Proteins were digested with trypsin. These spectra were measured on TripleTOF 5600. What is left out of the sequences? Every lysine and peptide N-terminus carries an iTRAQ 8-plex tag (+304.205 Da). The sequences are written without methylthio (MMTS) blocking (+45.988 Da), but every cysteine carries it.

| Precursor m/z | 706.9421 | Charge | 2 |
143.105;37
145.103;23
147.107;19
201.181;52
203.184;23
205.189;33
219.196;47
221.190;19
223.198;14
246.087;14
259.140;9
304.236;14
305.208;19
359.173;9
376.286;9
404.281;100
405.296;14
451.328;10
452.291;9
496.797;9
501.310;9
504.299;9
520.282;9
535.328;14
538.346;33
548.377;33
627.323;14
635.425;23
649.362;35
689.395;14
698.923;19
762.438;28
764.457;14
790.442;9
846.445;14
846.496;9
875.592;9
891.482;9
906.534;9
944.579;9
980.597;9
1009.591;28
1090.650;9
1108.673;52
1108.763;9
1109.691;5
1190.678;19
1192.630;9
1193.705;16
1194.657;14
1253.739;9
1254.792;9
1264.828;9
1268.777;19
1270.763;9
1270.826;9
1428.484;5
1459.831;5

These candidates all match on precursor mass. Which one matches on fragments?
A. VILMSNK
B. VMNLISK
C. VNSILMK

B, VMNLISK. Matching b and y ions: 2 for A, 6 for B and 2 for C.

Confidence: 0.90
Explained peaks: 538.35: y2; 1009.59: y6; 404.28: b1; 535.33: b2; 649.36: b3; 762.44: b4; 496.80: y6-NH3^2+; 376.29: a1; 359.17: int MNL